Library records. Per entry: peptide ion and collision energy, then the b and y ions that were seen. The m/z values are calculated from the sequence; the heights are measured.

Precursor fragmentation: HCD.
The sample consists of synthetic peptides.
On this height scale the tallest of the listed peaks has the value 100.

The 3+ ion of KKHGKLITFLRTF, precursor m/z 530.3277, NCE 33
[129.102,46] = b2++
[166.086,9] = y1
[257.197,15] = b2
[267.134,2] = y2
[290.190,4] = b5++
[342.197,3] = y5++
[346.732,19] = b6++
[392.721,3] = y6++
[403.274,40] = b7++
[423.235,9] = y3
[451.278,5] = b4
[453.798,12] = b8++
[527.332,5] = b9++
[536.319,34] = y4
[569.853,2] = y9++
[579.373,10] = b5
[583.874,1] = b10++
[598.364,6] = y10++
[661.925,1] = b11++
[666.893,56] = y11++
[683.388,52] = y5
[692.457,13] = b6
[730.940,16] = y12++
[784.435,100] = y6
[805.541,4] = b7
[897.519,24] = y7
[1010.603,9] = y8
[1138.698,3] = y9
[1195.720,6] = y10

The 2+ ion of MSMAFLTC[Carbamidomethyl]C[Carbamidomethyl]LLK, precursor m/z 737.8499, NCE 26
[147.113,27] = y1
[219.080,31] = b2
[260.197,10] = y2
[350.120,30] = b3
[421.157,28] = b4
[527.775,6] = y8++
[568.226,8] = b5
[681.310,6] = b6
[693.342,32] = y5
[794.390,85] = y6
[907.474,78] = y7
[1054.542,100] = y8
[1125.579,48] = y9
[1256.620,25] = y10
[1343.652,19] = y11

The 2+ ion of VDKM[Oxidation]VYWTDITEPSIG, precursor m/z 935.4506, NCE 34
[189.123,23] = y2
[215.103,2] = b2
[276.155,14] = y3
[343.198,12] = b3
[373.208,100] = y4
[490.233,12] = b4
[502.251,2] = y5
[577.763,9] = b9++
[589.301,21] = b5
[634.305,1] = b10++
[684.829,2] = b11++
[752.365,18] = b6
[938.444,11] = b7
[1039.492,6] = b8
[1154.519,12] = b9
[1267.603,4] = b10
[1368.650,2] = b11
[1497.693,5] = b12